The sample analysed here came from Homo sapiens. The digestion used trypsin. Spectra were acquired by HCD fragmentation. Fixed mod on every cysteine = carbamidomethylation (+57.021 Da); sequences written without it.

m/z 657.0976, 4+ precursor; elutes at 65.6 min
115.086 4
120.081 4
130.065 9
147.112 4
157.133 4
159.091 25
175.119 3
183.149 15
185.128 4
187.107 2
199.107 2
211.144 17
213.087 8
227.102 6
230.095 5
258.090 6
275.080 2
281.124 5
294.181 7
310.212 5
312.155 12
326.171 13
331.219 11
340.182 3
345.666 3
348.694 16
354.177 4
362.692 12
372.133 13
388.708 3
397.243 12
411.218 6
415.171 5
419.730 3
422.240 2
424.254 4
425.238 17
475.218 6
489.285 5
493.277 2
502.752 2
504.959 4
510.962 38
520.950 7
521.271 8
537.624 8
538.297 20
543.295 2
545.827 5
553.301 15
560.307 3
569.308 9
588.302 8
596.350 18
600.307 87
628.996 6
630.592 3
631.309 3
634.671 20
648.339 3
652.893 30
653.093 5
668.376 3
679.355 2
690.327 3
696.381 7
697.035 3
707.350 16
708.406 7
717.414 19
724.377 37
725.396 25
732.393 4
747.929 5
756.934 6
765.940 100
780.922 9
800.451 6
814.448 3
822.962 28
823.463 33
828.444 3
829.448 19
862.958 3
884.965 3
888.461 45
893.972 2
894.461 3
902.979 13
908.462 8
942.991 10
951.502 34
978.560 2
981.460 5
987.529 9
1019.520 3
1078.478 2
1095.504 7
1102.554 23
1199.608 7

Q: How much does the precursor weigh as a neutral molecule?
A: 2624.361 Da, calculated as (m/z − 1.00728) × 4.

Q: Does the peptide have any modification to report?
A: Negative.

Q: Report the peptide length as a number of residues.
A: 22 amino acid residues.

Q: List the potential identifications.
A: PLVNNWPCNPELTLIAHLPDRR
Certainty: 0.99

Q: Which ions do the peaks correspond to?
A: 175.119 is y1; 331.219 is y2; 543.295 is y4; 489.285 is y8++; 545.827 is y9++; 596.350 is y10++; 652.893 is y11++; 717.414 is y12++; 765.940 is y13++; 510.962 is y13+++; 822.962 is y14++; 902.979 is y15++; 951.502 is y16++; 634.671 is y16+++; 211.144 is b2; 310.212 is b3; 424.254 is b4; 538.297 is b5; 724.377 is b6; 981.460 is b8; 1095.504 is b9; 388.708 is y6-NH3++; 708.406 is y12-H2O++; 756.934 is y13-H2O++; 814.448 is y14-NH3++; 893.972 is y15-H2O++; 894.461 is y15-NH3++; 942.991 is y16-NH3++; 1199.608 is y20-NH3++; 521.271 is b5-NH3; 707.350 is b6-NH3; 1078.478 is b9-NH3; 183.149 is a2; 696.381 is a6; 157.133 is int IA-CO; 185.128 is int IA; 199.107 is int PE-CO; 213.087 is int PD; 227.102 is int PE; 230.095 is int PC-CO; 258.090 is int PC; 275.080 is int CN; 326.171 is int LPD; 372.133 is int PCN; 415.171 is int NNW; 159.091 is imm(W); 823.463 is y14++ 13C